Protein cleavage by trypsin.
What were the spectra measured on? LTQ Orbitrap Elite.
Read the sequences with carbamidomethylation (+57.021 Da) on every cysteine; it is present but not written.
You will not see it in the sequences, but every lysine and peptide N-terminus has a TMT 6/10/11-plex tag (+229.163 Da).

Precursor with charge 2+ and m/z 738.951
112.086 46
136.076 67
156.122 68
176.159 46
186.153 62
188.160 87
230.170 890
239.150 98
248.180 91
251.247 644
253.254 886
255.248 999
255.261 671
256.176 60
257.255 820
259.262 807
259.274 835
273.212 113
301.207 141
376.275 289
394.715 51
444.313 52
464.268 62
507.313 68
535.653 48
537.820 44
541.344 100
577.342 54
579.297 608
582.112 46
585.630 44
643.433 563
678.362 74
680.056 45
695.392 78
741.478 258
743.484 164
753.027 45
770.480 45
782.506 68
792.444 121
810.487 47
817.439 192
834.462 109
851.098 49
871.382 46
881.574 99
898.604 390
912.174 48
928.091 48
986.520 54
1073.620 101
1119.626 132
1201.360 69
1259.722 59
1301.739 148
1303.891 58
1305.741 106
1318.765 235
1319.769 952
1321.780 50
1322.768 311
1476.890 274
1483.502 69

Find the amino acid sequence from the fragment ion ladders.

With a charge of 2+, the precursor at m/z 738.951 amounts to 1475.887 Da as a neutral molecule.

y series, C-terminal residue first, counted from water plus a proton (19.018):
y1 376.275: +357.257 = K(+229.16)
y 643.433: +267.158 = residues not identified by this step
y 898.604: +255.171 = perhaps R + V (order unknown)
Gap from the last y ion to MH+: 578.29 = perhaps W + Y, after taking off the terminal +229.16 (order unknown)

Take a proton (1.007) as the start and read the b series from the N-terminus:
b1 301.207: +300.200 = A with the terminal +229.16
b2 464.268: +163.061 = Y
b3 579.297: +115.029 = D
b4 678.362: +99.065 = V
b5 834.462: +156.100 = R

That gives AYDVR<gap 267.158>K; these steps do not settle the rest.

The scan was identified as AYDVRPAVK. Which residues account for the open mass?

The gap of 267.158 is PAV, calculated 267.158.
Peptide mass: 1475.887 Da (calculated).

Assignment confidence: almost certain, 99%
Labelled peaks:
230.17 tag ion
579.30 b3
643.43 y4
898.60 y6
376.28 y1
1476.89 p
817.44 b5-NH3
301.21 b1
273.21 a1
834.46 b5
881.57 y6-NH3
678.36 b4
782.51 y5-NH3
507.31 y7++
136.08 Y immonium
464.27 b2
112.09 R-NH3 immonium